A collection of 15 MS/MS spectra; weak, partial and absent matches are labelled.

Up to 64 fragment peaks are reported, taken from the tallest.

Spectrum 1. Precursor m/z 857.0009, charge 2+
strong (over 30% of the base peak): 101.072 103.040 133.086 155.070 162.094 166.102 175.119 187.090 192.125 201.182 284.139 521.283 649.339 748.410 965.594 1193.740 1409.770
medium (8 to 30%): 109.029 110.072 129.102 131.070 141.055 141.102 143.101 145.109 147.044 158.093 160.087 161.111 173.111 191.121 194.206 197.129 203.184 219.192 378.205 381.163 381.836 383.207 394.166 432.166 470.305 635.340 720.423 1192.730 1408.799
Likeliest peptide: [iTRAQ8plex]-TDAGVPWVLPVVR
Estimated probability: 90%
Other possibilities: none
Formula: C73[13C]7H129N20[15N]O20
Precursor mass error: -3.2 ppm
Annotation: y1-NH3 at 158.093, y1 at 175.119, internal VPW at 383.207, y4 at 470.305, b2 at 521.283, b4 at 649.339, b5 at 748.410, y8 at 965.594, y11 at 1192.730

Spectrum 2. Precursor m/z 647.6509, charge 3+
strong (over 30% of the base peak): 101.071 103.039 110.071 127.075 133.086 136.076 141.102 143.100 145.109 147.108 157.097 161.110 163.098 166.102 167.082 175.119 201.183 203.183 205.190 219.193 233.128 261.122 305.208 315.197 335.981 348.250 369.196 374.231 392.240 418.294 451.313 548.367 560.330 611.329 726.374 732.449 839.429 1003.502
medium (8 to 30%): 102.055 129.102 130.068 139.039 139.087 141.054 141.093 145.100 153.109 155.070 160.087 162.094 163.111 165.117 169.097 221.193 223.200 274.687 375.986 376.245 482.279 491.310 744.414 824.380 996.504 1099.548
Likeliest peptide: [iTRAQ8plex]-SVS[Phospho]PSPYLDELGHR
Estimated probability: 95%
Other possibilities: none
Formula: C75[13C]7H130N22[15N]O29P
Precursor mass error: -2.0 ppm
Annotation: immonium E at 102.055, immonium H at 110.071, immonium Y at 136.076, y1 at 175.119, y4-NH3++ at 233.128, y3 at 369.196, b1 at 392.240, y4 at 482.279, b2 at 491.310, b3-H3PO4 at 560.330, y5 at 611.329, y13-H3PO4++ at 726.374, b5-H3PO4 at 744.414, b5-H2O at 824.380, y7 at 839.429, y9 at 1099.548

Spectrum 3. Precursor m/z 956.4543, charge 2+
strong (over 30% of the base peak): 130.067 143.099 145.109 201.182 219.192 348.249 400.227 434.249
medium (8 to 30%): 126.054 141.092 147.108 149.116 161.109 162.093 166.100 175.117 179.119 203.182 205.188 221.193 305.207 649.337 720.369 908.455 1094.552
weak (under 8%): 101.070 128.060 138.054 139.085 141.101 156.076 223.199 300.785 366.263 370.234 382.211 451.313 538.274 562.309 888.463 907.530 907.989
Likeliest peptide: [iTRAQ8plex]-EQSAPAPTATSS[Phospho]PQR
Estimated probability: 75%
Other possibilities: [iTRAQ8plex]-EQSAPAPT[Phospho]ATSSPQR (10%); [iTRAQ8plex]-EQSAPAPTATS[Phospho]SPQR (5%); [iTRAQ8plex]-EQSAPAPTAT[Phospho]SSPQR (5%)
The peaks do not settle the modification site.
Annotation for the first candidate: immonium Q at 101.070, y1 at 175.117, tag ion at 305.207, y3 at 400.227, b1 at 434.249, b2 at 562.309, b3 at 649.337, b4 at 720.369, b6 at 888.463, y11-H3PO4 at 1094.552

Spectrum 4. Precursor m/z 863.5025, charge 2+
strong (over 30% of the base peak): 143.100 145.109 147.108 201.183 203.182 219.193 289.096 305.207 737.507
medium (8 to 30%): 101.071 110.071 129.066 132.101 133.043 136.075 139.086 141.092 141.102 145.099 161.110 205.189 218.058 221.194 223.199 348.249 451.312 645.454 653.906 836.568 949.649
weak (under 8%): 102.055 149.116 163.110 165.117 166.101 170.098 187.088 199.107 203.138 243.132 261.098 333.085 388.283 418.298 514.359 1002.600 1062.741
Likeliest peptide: [iTRAQ8plex]-K[iTRAQ8plex]VIIEDC[Carbamidomethyl]GAL
Estimated probability: 90%
Other possibilities: none
Formula: C62[13C]14H132N18[15N]2O22S
Precursor mass error: -3.0 ppm
Annotation: immonium E at 102.055, y1 at 132.101, immonium C(cam) at 133.043, y2 at 203.138, b6++ at 653.906, b1 at 737.507, b2 at 836.568, b3 at 949.649, b4 at 1062.741

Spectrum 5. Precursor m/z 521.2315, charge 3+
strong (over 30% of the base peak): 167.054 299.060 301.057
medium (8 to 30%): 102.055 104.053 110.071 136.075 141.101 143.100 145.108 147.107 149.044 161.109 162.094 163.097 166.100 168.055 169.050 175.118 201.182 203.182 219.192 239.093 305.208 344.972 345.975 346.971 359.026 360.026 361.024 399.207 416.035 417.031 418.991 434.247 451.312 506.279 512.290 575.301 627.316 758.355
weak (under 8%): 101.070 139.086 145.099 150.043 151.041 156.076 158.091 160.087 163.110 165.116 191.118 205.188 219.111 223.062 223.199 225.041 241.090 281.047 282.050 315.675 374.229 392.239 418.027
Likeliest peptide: [iTRAQ8plex]-SNS[Phospho]MMDLSHR
Estimated probability: 85%
Other possibilities: none
Formula: C52[13C]7H101N19[15N]O23PS2
Precursor mass error: -0.4 ppm
Annotation: immonium M at 104.053, immonium H at 110.071, y1-NH3 at 158.091, y1 at 175.118, tag ion at 305.208, b1 at 392.239, y3 at 399.207, b2 at 506.279, y4 at 512.290, b3-H3PO4 at 575.301, y5 at 627.316, y6 at 758.355

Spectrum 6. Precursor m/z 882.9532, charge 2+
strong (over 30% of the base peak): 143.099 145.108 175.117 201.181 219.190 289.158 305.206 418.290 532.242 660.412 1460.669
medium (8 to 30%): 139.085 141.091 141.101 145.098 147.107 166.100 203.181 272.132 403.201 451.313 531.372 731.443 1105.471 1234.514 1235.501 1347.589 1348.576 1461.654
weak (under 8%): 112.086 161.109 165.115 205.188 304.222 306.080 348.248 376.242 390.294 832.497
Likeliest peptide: [iTRAQ8plex]-LLEATQSADENNR
Estimated probability: 99%
Other possibilities: none
Formula: C65[13C]7H121N22[15N]O28
Precursor mass error: -2.2 ppm
Annotation: immonium R-NH3 at 112.086, y1 at 175.117, y2-NH3 at 272.132, y2 at 289.158, a1 at 390.294, y3 at 403.201, b1 at 418.290, b2 at 531.372, y4 at 532.242, b3 at 660.412, b4 at 731.443, b5 at 832.497, y10 at 1105.471, y11 at 1234.514, y12 at 1347.589

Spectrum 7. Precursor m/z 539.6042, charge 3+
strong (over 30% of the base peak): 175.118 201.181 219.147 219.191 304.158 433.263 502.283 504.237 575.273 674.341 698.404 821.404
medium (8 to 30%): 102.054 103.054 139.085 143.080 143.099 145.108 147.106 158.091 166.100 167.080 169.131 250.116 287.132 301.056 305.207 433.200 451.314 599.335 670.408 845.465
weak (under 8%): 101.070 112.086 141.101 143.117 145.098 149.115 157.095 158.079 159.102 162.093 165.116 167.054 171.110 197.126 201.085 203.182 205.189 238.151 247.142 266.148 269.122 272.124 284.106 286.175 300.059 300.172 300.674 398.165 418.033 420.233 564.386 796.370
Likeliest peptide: [iTRAQ8plex]-QS[Phospho]PVFVAAEER
Estimated probability: 99%
Other possibilities: none
Formula: C61[13C]7H110N18[15N]O24P
Precursor mass error: -0.4 ppm
Annotation: immonium Q at 101.070, immonium E at 102.054, immonium R-NH3 at 112.086, internal AA at 143.080, internal VA-CO at 143.117, y1-NH3 at 158.091, internal PV-CO at 169.131, internal VA at 171.110, y1 at 175.118, internal PV at 197.126, internal AE at 201.085, internal VF-CO at 219.147, internal VF at 247.142, internal AAE at 272.124, y2-NH3 at 287.132, y2 at 304.158, y3 at 433.200, b1 at 433.263, b2-H3PO4 at 502.283, y4 at 504.237, y5 at 575.273, b3-H3PO4 at 599.335, y6 at 674.341, b4-H3PO4 at 698.404, y7 at 821.404

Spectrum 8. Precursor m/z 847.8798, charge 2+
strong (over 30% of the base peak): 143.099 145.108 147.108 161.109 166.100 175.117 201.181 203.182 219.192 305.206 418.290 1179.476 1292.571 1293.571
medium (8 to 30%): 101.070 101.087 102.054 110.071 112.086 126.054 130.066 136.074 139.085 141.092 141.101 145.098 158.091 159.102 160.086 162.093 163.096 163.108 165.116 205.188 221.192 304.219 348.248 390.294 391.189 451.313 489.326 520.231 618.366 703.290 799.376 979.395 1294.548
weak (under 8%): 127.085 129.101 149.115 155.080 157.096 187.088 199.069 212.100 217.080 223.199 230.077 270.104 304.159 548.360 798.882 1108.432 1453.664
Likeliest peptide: [iTRAQ8plex]-LAEFENS[Phospho]ESER
Estimated probability: 99%
Other possibilities: none
Formula: C61[13C]7H108N18[15N]O29P
Precursor mass error: -3.1 ppm
Annotation: immonium E at 102.054, immonium R-NH3 at 112.086, y1-NH3 at 158.091, y1 at 175.117, y2 at 304.159, a1 at 390.294, y3 at 391.189, b1 at 418.290, b2 at 489.326, y4 at 520.231, b3 at 618.366, y6-H3PO4 at 703.290, precursor-H3PO4++ at 798.882, y8-H3PO4 at 979.395, y9-H3PO4 at 1108.432, y10-H3PO4 at 1179.476

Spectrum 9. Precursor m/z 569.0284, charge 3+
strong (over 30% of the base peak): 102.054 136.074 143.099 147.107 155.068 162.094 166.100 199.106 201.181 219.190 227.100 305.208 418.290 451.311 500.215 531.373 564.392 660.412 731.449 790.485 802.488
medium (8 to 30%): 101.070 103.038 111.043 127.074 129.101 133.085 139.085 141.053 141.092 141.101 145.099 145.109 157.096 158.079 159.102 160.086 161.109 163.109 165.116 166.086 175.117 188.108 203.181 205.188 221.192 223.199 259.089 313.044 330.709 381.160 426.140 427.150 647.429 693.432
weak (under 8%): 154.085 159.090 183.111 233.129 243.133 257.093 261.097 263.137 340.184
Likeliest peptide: [iTRAQ8plex]-LLEAAIPELK[iTRAQ8plex]
Estimated probability: 99%
Other possibilities: none
Formula: C65[13C]14H137N17[15N]2O21
Precursor mass error: -0.8 ppm
Annotation: immonium E at 102.054, tag ion at 305.208, b1 at 418.290, y1 at 451.311, b2 at 531.373, y2 at 564.392, b3 at 660.412, y3 at 693.432, b4 at 731.449, y4 at 790.485, b5 at 802.488

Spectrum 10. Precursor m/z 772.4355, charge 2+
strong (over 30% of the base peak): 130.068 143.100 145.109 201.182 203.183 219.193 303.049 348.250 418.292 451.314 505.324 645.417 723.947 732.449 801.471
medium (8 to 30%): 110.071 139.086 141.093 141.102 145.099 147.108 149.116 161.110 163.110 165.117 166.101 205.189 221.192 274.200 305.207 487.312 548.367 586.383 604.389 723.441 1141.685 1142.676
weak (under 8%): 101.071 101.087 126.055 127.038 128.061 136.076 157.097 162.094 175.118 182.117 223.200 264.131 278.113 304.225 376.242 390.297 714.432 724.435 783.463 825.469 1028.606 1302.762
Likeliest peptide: [iTRAQ8plex]-LSVQS[Phospho]PPK[iTRAQ8plex]
Estimated probability: 99%
Other possibilities: none
Formula: C52[13C]14H115N16[15N]2O21P
Precursor mass error: -4.4 ppm
Annotation: immonium Q at 101.071, tag ion at 305.207, a1 at 390.297, b1 at 418.292, y1 at 451.314, b2-H2O at 487.312, b2 at 505.324, y2 at 548.367, b3-H2O at 586.383, b3 at 604.389, y3 at 645.417, b4-H2O at 714.432, precursor-H3PO4++ at 723.441, precursor-H3PO4++ iso1 at 723.947, b4 at 732.449, b5-H3PO4 at 801.471

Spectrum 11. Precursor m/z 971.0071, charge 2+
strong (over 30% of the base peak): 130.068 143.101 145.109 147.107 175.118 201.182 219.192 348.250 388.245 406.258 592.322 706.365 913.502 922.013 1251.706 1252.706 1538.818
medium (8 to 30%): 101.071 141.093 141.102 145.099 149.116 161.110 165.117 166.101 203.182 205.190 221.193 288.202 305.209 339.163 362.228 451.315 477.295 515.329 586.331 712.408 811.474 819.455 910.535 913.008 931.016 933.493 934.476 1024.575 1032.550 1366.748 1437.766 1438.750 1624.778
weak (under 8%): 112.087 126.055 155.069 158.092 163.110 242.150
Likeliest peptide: [iTRAQ8plex]-TADNINVVQS[Phospho]NLIR
Estimated probability: 99%
Other possibilities: none
Formula: C72[13C]7H138N24[15N]O29P
Precursor mass error: -2.0 ppm
Annotation: immonium Q at 101.071, immonium R-NH3 at 112.087, y1-NH3 at 158.092, y1 at 175.118, y2 at 288.202, tag ion at 305.209, b1 at 406.258, b2 at 477.295, y4 at 515.329, b3 at 592.322, b4 at 706.365, y6-H3PO4 at 712.408, y7-H3PO4 at 811.474, b5 at 819.455, y8-H3PO4 at 910.535, precursor-H3PO4++ at 922.013, b6 at 933.493, b7 at 1032.550, y11-H3PO4 at 1251.706, y11-H3PO4 iso1 at 1252.706, y12-H3PO4 at 1366.748, y13-H3PO4 at 1437.766

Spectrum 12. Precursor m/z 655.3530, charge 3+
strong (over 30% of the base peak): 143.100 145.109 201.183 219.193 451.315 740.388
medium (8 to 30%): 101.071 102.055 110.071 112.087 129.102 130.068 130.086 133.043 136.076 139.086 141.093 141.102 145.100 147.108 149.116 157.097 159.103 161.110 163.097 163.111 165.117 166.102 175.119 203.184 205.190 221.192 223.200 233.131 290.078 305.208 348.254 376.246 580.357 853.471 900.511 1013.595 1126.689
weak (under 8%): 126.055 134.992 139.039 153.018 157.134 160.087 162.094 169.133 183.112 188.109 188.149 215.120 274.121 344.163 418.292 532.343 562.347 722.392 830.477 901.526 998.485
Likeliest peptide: [iTRAQ8plex]-ARS[Phospho]VEALLC[Carbamidomethyl]EK[iTRAQ8plex]
Estimated probability: 99%
Other possibilities: none
Formula: C67[13C]14H143N22[15N]2O27PS
Precursor mass error: -2.6 ppm
Annotation: immonium E at 102.055, immonium R-NH3 at 112.087, immonium C(cam) at 133.043, tag ion at 305.208, a1 at 348.254, b1 at 376.246, y1 at 451.315, b2 at 532.343, y2-H2O at 562.347, y2 at 580.357, y3 at 740.388, y4 at 853.471, b6-H3PO4 at 900.511, b6 at 998.485, b7-H3PO4 at 1013.595, b8-H3PO4 at 1126.689

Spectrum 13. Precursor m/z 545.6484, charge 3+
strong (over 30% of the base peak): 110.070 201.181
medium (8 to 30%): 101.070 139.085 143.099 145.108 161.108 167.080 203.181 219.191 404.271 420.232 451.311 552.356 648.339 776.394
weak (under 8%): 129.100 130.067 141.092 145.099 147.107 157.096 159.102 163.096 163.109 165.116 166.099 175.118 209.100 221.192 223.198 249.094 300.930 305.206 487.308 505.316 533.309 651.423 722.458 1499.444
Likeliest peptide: [iTRAQ8plex]-DIDQHAVTK[iTRAQ8plex]
Estimated probability: 99%
Other possibilities: none
Formula: C57[13C]14H119N19[15N]2O22
Precursor mass error: -0.9 ppm
Annotation: immonium Q at 101.070, immonium H at 110.070, internal HA at 209.100, tag ion at 305.206, b1 at 420.232, y1 at 451.311, a2 at 505.316, b2 at 533.309, y2 at 552.356, b3 at 648.339, y3 at 651.423, y4 at 722.458, b4 at 776.394

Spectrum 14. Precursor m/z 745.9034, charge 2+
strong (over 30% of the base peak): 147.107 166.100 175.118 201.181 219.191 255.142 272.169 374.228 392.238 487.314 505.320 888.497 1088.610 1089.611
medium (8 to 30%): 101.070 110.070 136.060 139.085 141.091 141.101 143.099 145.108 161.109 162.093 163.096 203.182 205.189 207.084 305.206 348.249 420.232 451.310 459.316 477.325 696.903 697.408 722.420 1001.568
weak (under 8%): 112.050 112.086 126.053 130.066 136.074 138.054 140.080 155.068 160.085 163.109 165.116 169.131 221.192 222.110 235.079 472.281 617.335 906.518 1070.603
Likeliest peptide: [iTRAQ8plex]-SIPS[Phospho]HLSIPR
Estimated probability: 99%
Other possibilities: none
Formula: C56[13C]7H108N18[15N]O20P
Precursor mass error: -2.6 ppm
Annotation: immonium H at 110.070, immonium R-NH3 at 112.086, y1 at 175.118, y2-NH3 at 255.142, y2 at 272.169, tag ion at 305.206, b1 at 392.238, y4 at 472.281, a2 at 477.325, b2-H2O at 487.314, b2 at 505.320, precursor-H3PO4++ at 696.903, precursor-H3PO4++ iso1 at 697.408, y6 at 722.420, y8-H3PO4 at 888.497, y9-H3PO4 at 1001.568

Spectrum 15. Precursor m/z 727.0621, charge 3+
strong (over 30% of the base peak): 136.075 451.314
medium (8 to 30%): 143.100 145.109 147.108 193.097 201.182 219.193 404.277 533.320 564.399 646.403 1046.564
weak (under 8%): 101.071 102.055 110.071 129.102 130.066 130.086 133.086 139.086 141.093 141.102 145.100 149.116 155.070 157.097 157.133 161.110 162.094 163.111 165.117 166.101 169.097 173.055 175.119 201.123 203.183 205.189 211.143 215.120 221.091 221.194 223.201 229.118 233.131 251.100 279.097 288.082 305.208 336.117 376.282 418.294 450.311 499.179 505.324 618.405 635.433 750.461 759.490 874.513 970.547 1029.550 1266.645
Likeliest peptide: [iTRAQ8plex]-VEILDGDYGYDALK[iTRAQ8plex]
Estimated probability: 99%
Other possibilities: none
Formula: C85[13C]14H155N21[15N]2O31
Precursor mass error: -1.1 ppm
Annotation: immonium E at 102.055, immonium Y at 136.075, internal DG at 173.055, internal YG-CO at 193.097, internal LD-CO at 201.123, internal YG at 221.091, internal LD at 229.118, internal DY-CO at 251.100, internal DY at 279.097, internal DGD at 288.082, internal GDY at 336.117, a1 at 376.282, b1 at 404.277, y1 at 451.314, internal DYGY at 499.179, a2 at 505.324, b2 at 533.320, y2 at 564.399, a3 at 618.405, y3 at 635.433, b3 at 646.403, y4 at 750.461, b4 at 759.490, b5 at 874.513, y6 at 970.547, b7 at 1046.564, b9 at 1266.645

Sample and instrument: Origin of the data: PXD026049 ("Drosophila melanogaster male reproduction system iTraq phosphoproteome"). The sample comes from Drosophila melanogaster. Male reproductive systems (testis, accessory gland, ejaculatory duct and bulb) dissected; proteins extracted, digested, iTRAQ-labelled, phosphopeptides enriched with TiO2; LC-MS/MS on Q Exactive HF. Experimental condition: material: male reproductive system (testis, accessory gland, ejaculatory duct, ejaculatory bulb); extract: TiO2 phosphopeptide enrichment; mixed conditions: Wolbachia wMel-infected and uninfected males, 3 replicates each. Proteolysis: trypsin. The peptide ions were fragmented by HCD; the mass spectrometer was Q Exactive HF.